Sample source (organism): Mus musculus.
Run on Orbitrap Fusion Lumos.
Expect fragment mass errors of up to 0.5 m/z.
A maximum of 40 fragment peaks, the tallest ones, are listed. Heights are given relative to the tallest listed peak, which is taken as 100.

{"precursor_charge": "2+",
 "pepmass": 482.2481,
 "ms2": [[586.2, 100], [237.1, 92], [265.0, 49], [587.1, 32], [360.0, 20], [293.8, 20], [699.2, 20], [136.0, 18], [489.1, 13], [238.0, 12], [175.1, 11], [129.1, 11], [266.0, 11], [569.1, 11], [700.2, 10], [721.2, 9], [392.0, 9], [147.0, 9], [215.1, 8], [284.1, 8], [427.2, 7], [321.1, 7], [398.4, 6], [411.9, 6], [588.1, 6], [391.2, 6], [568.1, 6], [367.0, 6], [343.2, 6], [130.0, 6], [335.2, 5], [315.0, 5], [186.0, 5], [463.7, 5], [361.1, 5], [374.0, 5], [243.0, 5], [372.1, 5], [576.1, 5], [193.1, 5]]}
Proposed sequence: S(ph)PIVKDPK (low, 55%)
Measured neutral mass: 962.482 Da
Assigned peaks: 147.0 [y1], 586.2 [y5], 293.8 [y5++], 699.2 [y6], 265.0 [b2], 129.1 [y1-H2O], 568.1 [y5-H2O], 360.0 [b3-H2O], 237.1 [a2], 361.1 [b3-H2O M+1], 587.1 [y5 M+1], 700.2 [y6 M+1]